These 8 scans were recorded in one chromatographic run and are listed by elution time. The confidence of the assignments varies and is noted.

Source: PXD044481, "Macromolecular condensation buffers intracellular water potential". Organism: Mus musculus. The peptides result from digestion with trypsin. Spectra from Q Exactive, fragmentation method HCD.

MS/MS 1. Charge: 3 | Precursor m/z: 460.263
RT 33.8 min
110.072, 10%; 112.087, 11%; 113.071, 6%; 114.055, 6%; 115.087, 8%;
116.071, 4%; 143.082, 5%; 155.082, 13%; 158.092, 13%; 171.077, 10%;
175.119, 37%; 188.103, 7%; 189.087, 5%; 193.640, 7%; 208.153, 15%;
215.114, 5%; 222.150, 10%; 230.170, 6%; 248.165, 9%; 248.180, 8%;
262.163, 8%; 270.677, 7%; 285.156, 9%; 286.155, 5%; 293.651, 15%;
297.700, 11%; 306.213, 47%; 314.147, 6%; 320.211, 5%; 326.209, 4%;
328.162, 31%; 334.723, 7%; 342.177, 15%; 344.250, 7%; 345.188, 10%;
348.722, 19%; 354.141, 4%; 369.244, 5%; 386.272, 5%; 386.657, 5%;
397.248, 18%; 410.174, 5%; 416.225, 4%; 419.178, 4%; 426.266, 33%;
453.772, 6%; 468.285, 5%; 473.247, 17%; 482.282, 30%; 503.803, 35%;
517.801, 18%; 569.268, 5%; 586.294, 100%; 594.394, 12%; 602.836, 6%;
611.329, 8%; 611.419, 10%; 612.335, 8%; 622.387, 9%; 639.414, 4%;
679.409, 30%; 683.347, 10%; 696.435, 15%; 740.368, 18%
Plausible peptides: {"[+229.1629]-RGPVGPP[+15.9949]GAP[+15.9949]GR": "moderate, 75%"}
Peak annotations: imm(R-NH3) 112.087; P[+15.9949]G-CO internal 143.082; GP internal 155.082; y1-NH3 158.092; P[+15.9949]G internal 171.077; y1 175.119; b1^2 193.640; y2-NH3 215.114; b2^2 222.150; tag ion 230.170; b3-NH3^2 262.163; b3^2 270.677; y6^2 293.651; b4^2 320.211; y3-NH3 328.162; y7^2 342.177; y3 345.188; b5^2 348.722; b1 386.272; b6^2 397.248; y4 416.225; b2-NH3 426.266; b7^2 453.772; y5 473.247; b8^2 482.282; b9^2 517.801; y6-NH3 569.268; y6 586.294; b11^2 602.836; a4 611.419; b4-NH3 622.387; b4 639.414; b5-NH3 679.409; y7 683.347; b5 696.435; y8 740.368

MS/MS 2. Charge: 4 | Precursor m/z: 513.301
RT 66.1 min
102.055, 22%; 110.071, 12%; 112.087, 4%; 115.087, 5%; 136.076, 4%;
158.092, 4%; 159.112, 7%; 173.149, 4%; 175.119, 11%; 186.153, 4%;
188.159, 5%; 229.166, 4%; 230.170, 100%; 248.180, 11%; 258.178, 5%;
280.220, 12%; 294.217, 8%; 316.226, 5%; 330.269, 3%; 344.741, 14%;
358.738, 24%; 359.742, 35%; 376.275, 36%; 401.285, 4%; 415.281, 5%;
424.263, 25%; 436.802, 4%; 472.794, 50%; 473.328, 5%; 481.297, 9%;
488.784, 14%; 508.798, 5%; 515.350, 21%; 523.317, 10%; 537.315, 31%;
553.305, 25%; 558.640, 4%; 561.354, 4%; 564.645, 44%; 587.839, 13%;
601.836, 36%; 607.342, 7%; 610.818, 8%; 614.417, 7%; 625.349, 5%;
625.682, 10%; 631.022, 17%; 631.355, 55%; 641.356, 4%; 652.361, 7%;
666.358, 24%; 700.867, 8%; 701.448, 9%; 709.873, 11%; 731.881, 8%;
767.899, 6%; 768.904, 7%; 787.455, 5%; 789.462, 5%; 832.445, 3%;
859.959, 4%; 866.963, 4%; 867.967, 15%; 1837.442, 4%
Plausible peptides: {"[+229.1629]-K[+229.1629]ELDEEESVRK[+229.1629] at M+1": "very strong, 99%"}
Modifications: a TMT 6/10/11-plex tag on the N-terminus, a TMT 6/10/11-plex tag on K1 and a TMT 6/10/11-plex tag on K11
Molecular formula: C80[13C]12H156N19[15N]3O29
Species: Mus musculus
Peak annotations: imm(E) 102.055; imm(R-NH3) 112.087; tag ion 230.170; y2-NH3^2 258.178; b1^2 294.217; y3^2 316.226; b2^2 358.738; y4^2 359.742; y1 376.275; b3^2 415.281; y5^2 424.263; b4^2 472.794; y6^2 488.784; prec-NH3^4 508.798; y2-NH3 515.350; b5^2 537.315; y7^2 553.305; b10^3 558.640; b6^2 601.836; y8^2 610.818; y3-NH3 614.417; b7^2 666.358; b8-H2O^2 700.867; y4-NH3 701.448; b8^2 709.873; y10^2 731.881

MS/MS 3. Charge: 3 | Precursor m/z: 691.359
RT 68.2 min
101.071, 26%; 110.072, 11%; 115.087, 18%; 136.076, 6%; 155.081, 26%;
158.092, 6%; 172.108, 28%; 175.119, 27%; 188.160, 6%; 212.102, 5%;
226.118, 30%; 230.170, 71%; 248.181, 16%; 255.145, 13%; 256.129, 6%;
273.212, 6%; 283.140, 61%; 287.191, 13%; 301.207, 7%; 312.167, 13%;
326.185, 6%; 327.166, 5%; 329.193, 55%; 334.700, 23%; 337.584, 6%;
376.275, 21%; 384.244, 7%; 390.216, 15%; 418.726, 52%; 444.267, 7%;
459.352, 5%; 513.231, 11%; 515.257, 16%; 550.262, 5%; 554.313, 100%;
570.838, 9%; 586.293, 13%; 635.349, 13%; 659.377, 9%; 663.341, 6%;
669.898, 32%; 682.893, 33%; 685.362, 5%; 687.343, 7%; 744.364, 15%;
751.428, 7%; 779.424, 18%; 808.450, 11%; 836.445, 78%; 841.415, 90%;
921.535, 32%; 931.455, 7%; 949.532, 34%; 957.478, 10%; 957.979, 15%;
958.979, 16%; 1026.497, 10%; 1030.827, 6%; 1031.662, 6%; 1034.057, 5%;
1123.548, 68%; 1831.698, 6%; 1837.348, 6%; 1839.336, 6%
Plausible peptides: {"[+229.1629]-GPP[+15.9949]GPQGLPGQPGTAGEPGR": "moderate, 75%"}
Peak annotations: imm(Q) 101.071; GP internal 155.081; y1-NH3 158.092; y1 175.119; PQ internal 226.118; tag ion 230.170; PGT internal 256.129; GPQ internal 283.140; b1 287.191; y3-NH3 312.167; PGTA internal 327.166; y3 329.193; b2 384.244; PGTAGE internal 513.231; y5 515.257; PP[+15.9949]GPQG internal 550.262; b4 554.313; y6 586.293; prec-H2O^3 685.362; y7 687.343; y8 744.364; a6 751.428; b6 779.424; a7 808.450; b7 836.445; y9 841.415; a8 921.535; b8 949.532; y11 1026.497; y12 1123.548

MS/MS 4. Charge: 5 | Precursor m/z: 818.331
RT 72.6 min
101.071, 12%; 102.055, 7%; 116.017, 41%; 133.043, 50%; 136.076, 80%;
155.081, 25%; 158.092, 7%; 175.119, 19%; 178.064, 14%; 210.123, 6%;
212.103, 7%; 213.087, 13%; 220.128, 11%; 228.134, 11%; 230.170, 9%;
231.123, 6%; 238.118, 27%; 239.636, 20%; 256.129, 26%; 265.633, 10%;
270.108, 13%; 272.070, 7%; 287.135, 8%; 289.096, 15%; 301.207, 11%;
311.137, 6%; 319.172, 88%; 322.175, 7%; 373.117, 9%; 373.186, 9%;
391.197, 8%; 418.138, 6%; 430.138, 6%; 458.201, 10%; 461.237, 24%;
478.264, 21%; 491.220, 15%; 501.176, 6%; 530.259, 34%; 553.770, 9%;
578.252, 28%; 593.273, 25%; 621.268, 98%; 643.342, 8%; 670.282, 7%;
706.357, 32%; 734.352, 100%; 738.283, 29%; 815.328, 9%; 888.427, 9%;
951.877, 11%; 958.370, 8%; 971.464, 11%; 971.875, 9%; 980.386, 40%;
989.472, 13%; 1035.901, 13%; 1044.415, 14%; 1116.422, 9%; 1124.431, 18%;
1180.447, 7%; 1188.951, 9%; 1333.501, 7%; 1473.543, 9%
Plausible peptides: {"[+229.1629]-AC[+57.0215]C[+57.0215]LPGTYGPDC[+57.0215]QEC[+57.0215]QGGSERPC[+57.0215]SGNGYC[+57.0215]SGDGSR at M+2": "very strong, 98%"}
Modifications: a TMT 6/10/11-plex tag on the N-terminus, carbamidomethylation on C2, carbamidomethylation on C3, carbamidomethylation on C12, carbamidomethylation on C15, carbamidomethylation on C23 and carbamidomethylation on C29
Molecular formula: C156[13C]4H246N51[15N]O62S6
Species: Mus musculus
Peak annotations: imm(Q) 101.071; imm(E) 102.055; imm(C(cam)) 133.043; imm(Y) 136.076; PG internal 155.081; y1-NH3 158.092; y1 175.119; PD internal 213.087; tag ion 230.170; PGT-H2O internal 238.118; PGT internal 256.129; GPD internal 270.108; C[+57.0215]Q internal 289.096; b1 301.207; y3 319.172; PDC[+57.0215] internal 373.117; C[+57.0215]QE internal 418.138; GPDC[+57.0215] internal 430.138; b2 461.237; y5 491.220; PDC[+57.0215]Q internal 501.176; y6 578.252; a3 593.273; b3 621.268; a4 706.357; b4 734.352; y7 738.283; y15^2 815.328; b6 888.427; y18^2 951.877; y9 958.370; b7-H2O 971.464; y19-NH3^2 971.875; y19^2 980.386; b7 989.472; y20-NH3^2 1035.901; y20^2 1044.415; y21^2 1124.431; y22-NH3^2 1180.447; y22^2 1188.951; y14 1473.543

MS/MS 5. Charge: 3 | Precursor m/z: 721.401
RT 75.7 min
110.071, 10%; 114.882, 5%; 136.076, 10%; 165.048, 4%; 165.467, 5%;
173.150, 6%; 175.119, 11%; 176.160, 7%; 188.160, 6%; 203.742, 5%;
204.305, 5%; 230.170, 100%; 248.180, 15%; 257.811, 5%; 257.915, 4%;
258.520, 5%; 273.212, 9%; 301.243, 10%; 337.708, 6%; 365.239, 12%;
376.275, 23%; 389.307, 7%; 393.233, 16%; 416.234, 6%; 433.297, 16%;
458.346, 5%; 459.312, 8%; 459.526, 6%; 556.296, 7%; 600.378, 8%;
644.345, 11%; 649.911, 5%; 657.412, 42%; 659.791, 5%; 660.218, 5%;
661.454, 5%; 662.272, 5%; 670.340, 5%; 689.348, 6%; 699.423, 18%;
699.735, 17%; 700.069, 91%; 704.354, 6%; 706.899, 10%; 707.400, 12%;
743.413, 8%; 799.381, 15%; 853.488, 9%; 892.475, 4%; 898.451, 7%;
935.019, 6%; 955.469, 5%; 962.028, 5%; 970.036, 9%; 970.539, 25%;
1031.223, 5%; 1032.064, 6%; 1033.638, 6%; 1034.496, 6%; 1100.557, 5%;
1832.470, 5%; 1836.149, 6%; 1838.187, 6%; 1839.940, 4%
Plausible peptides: {"[+229.1629]-YYNEVGQK[+229.1629]PTM[+15.9949]K[+229.1629] at M+1": "moderate, 70%", "[+229.1629]-YYNEVGQK[+229.1629]P[+15.9949]TMK[+229.1629] at M+1": "very weak, 10%"}
These differ only in where the modification sits.
Peak annotations for the leading candidate: imm(Y) 136.076; tag ion 230.170; a1 365.239; y1 376.275; b1 393.233; y2-CH4SO 459.312; b2 556.296; y4-CH4SO 657.412; b3 670.340; prec-CH4SO^3 699.735; prec-CH4SO^3 13C 700.069; b4 799.381; b5 898.451; b6 955.469

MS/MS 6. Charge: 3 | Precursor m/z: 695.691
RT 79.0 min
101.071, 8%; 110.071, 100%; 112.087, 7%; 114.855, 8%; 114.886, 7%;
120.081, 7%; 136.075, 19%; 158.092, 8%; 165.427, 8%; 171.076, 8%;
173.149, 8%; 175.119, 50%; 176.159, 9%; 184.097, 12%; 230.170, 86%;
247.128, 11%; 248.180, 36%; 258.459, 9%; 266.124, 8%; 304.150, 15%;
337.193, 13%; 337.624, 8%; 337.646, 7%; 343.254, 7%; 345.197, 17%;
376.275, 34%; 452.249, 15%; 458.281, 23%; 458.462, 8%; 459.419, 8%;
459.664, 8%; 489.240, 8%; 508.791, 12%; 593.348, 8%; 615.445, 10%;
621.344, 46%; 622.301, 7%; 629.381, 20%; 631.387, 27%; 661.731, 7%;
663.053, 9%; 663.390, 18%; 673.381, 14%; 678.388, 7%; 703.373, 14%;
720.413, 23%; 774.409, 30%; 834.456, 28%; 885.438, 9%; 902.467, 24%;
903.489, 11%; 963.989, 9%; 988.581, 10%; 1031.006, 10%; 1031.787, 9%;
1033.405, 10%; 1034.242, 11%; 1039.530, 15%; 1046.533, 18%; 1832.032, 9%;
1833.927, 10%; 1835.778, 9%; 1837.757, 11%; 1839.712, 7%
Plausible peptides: {"[+229.1629]-DLYVNPN[+0.9840]HQATLGQER": "strong, 95%"}
Modifications: a TMT 6/10/11-plex tag on the N-terminus and deamidation on N7
Molecular formula: C87[13C]4H142N25[15N]O30
Species: Mus musculus
Peak annotations: imm(Q) 101.071; imm(H) 110.071; imm(R-NH3) 112.087; imm(Y) 136.075; y1-NH3 158.092; y1 175.119; tag ion 230.170; HQ internal 266.124; b1 345.197; b2 458.281; y4 489.240; a3 593.348; b3 621.344; y6 703.373; b4 720.413; y7 774.409; b5 834.456; y8-NH3 885.438; y8 902.467; y9 1039.530; b7 1046.533

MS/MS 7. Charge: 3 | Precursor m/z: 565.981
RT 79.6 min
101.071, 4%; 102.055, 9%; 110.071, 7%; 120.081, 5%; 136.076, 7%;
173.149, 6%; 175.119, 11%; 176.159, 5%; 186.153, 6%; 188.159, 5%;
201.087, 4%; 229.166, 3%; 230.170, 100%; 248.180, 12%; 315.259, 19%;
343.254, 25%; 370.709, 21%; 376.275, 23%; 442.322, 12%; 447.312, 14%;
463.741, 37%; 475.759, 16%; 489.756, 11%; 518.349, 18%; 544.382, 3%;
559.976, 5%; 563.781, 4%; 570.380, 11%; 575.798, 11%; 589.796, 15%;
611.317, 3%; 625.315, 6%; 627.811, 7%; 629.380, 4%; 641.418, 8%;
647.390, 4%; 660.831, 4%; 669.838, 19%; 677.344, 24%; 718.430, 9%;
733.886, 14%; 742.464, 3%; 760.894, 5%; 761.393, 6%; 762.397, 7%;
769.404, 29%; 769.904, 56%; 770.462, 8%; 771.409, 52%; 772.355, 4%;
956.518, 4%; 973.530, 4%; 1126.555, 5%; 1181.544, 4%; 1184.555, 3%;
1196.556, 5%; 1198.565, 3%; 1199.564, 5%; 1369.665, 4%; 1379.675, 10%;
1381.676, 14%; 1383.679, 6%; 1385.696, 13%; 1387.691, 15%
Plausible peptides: {"[+229.1629]-IVQAEGEAEAAK[+229.1629] with a sodium ion in place of a proton (+21.982 Da) (unlocalised)": "strong, 90%"}
Species: Mus musculus
Peak annotations: imm(Q) 101.071; imm(E) 102.055; tag ion 230.170; a1 315.259; b1 343.254; y1 376.275; b2 442.322; y2 447.312; y7^2 463.741; y3 518.349; prec-H2O^3 559.976; y9^2 563.781; b3 570.380; y10^2 627.811; y4-H2O 629.380; b4 641.418; y4 647.390; y11^2 677.344; y5 718.430; a5 742.464; b5 770.462; y9 1126.555

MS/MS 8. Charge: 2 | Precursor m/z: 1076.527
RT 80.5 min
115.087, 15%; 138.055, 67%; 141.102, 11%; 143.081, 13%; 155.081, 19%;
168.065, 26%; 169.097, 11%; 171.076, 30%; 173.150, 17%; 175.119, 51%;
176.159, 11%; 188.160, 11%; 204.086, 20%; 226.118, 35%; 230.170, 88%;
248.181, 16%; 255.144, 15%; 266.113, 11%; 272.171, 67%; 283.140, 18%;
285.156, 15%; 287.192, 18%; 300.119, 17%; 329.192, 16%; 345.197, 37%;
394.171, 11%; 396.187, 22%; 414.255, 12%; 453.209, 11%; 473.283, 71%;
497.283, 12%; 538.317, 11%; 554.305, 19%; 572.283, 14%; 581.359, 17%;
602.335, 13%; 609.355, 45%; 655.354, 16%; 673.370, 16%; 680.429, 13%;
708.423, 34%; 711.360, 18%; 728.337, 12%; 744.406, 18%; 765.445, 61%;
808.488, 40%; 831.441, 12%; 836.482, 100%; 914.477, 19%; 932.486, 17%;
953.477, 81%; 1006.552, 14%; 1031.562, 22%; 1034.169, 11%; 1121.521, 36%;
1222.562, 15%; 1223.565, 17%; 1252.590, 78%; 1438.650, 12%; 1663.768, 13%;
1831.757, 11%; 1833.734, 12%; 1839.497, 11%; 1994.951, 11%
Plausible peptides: {"[+229.1629]-PSTSAASTVPGYSEDGGALR": "strong, 90%"}
Modifications: a TMT 6/10/11-plex tag on the N-terminus
Molecular formula: C88[13C]4H147N24[15N]O34
Species: Mus musculus
Peak annotations: y1 175.119; tag ion 230.170; b2 414.255; y5 473.283; b4 602.335; b5-H2O 655.354; b5 673.370; b6 744.406; b7 831.441; b8-H2O 914.477; b8 932.486; b9 1031.562; y11 1121.521